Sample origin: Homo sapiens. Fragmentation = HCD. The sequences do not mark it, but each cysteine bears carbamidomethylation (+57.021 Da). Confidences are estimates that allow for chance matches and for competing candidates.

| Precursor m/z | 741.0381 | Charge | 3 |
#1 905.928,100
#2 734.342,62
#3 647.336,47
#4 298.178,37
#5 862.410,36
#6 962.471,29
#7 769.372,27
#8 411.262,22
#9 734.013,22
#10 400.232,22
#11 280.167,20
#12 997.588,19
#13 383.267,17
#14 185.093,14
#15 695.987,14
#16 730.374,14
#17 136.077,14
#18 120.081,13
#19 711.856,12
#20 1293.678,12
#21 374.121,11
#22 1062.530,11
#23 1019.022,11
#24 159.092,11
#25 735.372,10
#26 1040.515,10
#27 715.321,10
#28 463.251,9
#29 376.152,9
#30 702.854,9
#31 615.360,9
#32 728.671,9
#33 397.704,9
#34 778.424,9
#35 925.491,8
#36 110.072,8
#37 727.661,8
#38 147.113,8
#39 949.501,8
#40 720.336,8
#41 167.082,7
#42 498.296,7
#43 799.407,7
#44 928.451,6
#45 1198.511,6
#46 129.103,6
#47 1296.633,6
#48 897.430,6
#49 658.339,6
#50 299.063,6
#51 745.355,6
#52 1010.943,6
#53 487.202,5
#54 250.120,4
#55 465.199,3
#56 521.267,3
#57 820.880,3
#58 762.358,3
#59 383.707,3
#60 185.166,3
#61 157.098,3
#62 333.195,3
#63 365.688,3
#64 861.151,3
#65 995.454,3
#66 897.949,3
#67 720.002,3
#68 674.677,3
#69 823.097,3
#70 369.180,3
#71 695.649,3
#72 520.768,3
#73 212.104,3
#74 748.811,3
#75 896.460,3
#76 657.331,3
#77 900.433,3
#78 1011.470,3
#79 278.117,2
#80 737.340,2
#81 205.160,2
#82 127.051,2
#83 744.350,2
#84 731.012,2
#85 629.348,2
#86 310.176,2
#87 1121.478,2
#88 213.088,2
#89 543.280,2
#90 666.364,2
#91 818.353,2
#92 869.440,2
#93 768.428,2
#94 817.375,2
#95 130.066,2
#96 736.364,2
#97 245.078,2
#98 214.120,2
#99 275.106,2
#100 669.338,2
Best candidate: PSLISWDEPGVDFYSKPAGR
Confidence: 0.99
Theoretical neutral mass: 2220.0851 Da; Protein match: Phosphatidylinositol 4-phosphate 3-kinase C2 domain-containing subunit beta (PIK3C2B, O00750); Taxon: Homo sapiens
Identified fragments:
immonium F 120.081
immonium Y 136.077
a2 157.098
immonium W 159.092
b2-H2O 167.082
b2 185.093
internal-DE 245.078
b3-H2O 280.167
b3 298.178
internal-PGVD 369.180
a4 383.267
y4 400.232
b4 411.262
y8 2+ 463.251
b5 498.296
y9 2+ 520.768
y9 2+ isotope 521.267
y6 615.360
y12 2+ 647.336
b6-H2O 666.364
y13-H2O 2+ 702.854
y13 2+ 711.856
prec-NH3 3+ 735.372
y14 2+ 769.372
y7 778.424
b7 799.407
y15 2+ 862.410
y16 2+ 905.928
y8 925.491
b8 928.451
y17 2+ 962.471
y18 2+ 1019.022
y9 1040.515
y19 2+ 1062.530
y12 1293.678